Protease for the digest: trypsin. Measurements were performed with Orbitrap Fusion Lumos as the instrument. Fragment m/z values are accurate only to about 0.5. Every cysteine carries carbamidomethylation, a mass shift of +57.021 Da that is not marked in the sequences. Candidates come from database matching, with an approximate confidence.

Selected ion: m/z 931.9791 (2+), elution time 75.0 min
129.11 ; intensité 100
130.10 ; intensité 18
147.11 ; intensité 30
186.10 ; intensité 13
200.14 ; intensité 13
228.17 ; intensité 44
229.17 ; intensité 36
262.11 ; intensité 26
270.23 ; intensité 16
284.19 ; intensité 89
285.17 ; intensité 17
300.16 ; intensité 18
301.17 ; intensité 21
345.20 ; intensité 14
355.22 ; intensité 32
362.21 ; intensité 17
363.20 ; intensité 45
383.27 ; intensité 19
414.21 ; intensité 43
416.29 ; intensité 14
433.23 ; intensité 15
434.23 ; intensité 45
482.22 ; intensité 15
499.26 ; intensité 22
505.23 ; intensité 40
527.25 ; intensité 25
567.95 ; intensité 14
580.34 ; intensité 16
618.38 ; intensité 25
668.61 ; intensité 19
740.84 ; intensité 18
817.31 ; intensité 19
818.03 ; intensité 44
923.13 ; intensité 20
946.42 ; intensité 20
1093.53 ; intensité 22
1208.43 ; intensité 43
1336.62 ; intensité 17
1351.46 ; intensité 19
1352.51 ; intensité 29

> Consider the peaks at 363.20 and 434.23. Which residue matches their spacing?
The residue matching the gap of 71.03 is alanine (A), residue mass 71.04.

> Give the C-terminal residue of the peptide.
K, lysine.

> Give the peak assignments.
ion	m/z
y1-H2O	129.11
y1	147.11
y2	262.11
b3	300.16
y3-H2O	345.20
y3	363.20
b4	414.21
y4-H2O	416.29
y4	434.23
a5	499.26
y5	505.23
b5	527.25
y6	618.38
y8	817.31
y15^2	818.03
precursor-H2O^2	923.13
y9	946.42
y10	1093.53
y11	1208.43
y12	1336.62

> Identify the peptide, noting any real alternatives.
{"LDANLKDFEAQLAATDK": "99%"}

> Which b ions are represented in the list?
b3, b4 and b5.

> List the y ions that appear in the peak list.
y1, y2, y3, y4, y5, y6, y8, y9, y10, y11, y12 and y15.

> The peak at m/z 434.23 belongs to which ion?
m/z: 434.23 | Ion: y4 | Description: the last 4 residues (ATDK), charge 1+